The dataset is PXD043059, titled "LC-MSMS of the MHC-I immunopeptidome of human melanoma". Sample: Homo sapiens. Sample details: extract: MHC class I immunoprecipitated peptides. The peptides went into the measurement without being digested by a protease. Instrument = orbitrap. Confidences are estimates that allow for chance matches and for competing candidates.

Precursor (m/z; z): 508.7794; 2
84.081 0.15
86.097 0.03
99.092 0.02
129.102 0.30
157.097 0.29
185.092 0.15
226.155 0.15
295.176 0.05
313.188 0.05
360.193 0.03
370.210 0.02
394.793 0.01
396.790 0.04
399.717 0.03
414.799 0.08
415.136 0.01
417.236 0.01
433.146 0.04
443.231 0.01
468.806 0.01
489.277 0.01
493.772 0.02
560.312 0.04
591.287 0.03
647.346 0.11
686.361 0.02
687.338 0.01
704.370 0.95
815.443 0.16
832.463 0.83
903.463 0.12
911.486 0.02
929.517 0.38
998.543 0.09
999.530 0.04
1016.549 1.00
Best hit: SPKGSARNSL
Probability: 99%
Formula: C41H73N15O15; Theoretical neutral mass: 1015.5411 Da; Error: +3.1 ppm; Matched intensity: 84%; Backbone bonds with an ion: 8 of 9; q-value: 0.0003; Taxon: Homo sapiens; Residues whose order the peaks leave open: R7-N8
Identified fragments:
- 84.081: Imm-K-17
- 86.097: Imm-L/I
- 157.097: a2
- 185.092: b2
- 226.155: PK internal
- 295.176: b3-18
- 313.188: b3
- 370.210: b4
- 399.717: b8(2+)
- 443.231: b9(2+)
- 489.277: y4
- 560.312: y5
- 647.346: y6
- 686.361: y7-18
- 687.338: y7-17
- 704.370: y7
- 815.443: y8-17
- 832.463: y8
- 929.517: y9
- 1016.549: prec